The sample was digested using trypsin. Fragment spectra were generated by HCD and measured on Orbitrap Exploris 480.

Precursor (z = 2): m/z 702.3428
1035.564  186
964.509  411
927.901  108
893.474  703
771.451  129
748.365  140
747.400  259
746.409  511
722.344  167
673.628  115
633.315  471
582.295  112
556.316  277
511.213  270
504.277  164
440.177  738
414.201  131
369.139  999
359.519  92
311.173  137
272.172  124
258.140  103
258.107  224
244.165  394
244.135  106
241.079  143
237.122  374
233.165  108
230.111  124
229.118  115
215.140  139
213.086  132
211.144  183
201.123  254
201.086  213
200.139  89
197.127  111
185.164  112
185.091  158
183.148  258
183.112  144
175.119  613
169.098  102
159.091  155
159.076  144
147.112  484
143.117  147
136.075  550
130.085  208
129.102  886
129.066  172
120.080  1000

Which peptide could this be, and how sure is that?
1) [Gln->pyro-Glu]-QEQAAFIEEISR | near certain, 99%

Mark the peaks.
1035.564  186 [y9]
964.509  411 [y8]
927.901  108 [unknown]
893.474  703 [y7]
771.451  129 [unknown]
748.365  140 [unknown]
747.400  259 [unknown]
746.409  511 [y6]
722.344  167 [unknown]
673.628  115 [unknown]
633.315  471 [y5]
582.295  112 [y10(2+)]
556.316  277 [unknown]
511.213  270 [b5]
504.277  164 [y4]
440.177  738 [b4]
414.201  131 [unknown]
369.139  999 [b3]
359.519  92 [unknown]
311.173  137 [unknown]
272.172  124 [unknown]
258.140  103 [unknown]
258.107  224 [int. EQ]
244.165  394 [unknown]
244.135  106 [unknown]
241.079  143 [b2]
237.122  374 [unknown]
233.165  108 [unknown]
230.111  124 [int. EQ-CO]
229.118  115 [unknown]
215.140  139 [unknown]
213.086  132 [a2]
211.144  183 [unknown]
201.123  254 [int. IS]
201.086  213 [unknown]
200.139  89 [unknown]
197.127  111 [unknown]
185.164  112 [unknown]
185.091  158 [unknown]
183.148  258 [unknown]
183.112  144 [int. IS-H2O]
175.119  613 [y1]
169.098  102 [unknown]
159.091  155 [unknown]
159.076  144 [unknown]
147.112  484 [unknown]
143.117  147 [unknown]
136.075  550 [unknown]
130.085  208 [unknown]
129.102  886 [unknown]
129.066  172 [unknown]
120.080  1000 [imm. F]

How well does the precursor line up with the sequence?
The error is -1.3 ppm relative to the theoretical m/z of 702.3437.

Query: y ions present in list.
y1, y4, y5, y6, y7, y8, y9 and y10.